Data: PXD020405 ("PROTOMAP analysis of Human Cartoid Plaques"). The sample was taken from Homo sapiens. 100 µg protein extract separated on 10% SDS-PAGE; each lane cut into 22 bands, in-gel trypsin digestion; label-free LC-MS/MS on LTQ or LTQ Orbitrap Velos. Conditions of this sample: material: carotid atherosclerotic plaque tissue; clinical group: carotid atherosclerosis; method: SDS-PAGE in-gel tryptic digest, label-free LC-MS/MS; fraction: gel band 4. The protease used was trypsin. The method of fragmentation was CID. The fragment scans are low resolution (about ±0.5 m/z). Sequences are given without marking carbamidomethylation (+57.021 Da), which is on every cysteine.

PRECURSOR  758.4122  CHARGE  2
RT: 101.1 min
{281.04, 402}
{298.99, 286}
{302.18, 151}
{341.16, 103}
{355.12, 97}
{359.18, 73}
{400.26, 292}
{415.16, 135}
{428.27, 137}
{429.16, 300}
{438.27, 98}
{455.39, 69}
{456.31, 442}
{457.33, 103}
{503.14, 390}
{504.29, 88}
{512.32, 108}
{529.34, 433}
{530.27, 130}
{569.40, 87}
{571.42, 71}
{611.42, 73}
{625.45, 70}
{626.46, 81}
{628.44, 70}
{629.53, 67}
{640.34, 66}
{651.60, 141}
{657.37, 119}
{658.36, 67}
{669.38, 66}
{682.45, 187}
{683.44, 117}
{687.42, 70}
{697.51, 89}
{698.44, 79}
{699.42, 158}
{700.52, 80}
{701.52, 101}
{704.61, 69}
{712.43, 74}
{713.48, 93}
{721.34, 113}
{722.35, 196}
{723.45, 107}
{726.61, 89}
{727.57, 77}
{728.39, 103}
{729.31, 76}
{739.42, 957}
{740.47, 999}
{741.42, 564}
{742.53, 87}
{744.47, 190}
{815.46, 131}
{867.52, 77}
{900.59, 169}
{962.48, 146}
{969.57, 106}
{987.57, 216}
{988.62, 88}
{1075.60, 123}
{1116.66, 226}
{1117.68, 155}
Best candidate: ITLLLM[Oxidation]ASQEPQR
Estimated confidence: 99%
Lower-ranked matches: none found
Modified residues: oxidation on M6; Monoisotopic mass: 1514.8127 Da; Precursor mass error: -1.9 ppm; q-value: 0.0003; From protein: von Willebrand factor (VWF, P04275); Protein's organism: Homo sapiens; Neutral mass: 1514.810 Da
Peak identities: 400.26 (y3), 512.32 (y4-NH3), 529.34 (y4), 530.27 (y4 13C), 640.34 (y5-NH3), 651.60 (y11^2), 657.37 (y5), 658.36 (y5 13C), 701.52 (b6), 744.47 (y6), 815.46 (y7), 962.48 (y8), 969.57 (b9-H2O), 987.57 (b9), 988.62 (b9 13C), 1075.60 (y9), 1116.66 (b10), 1117.68 (b10 13C)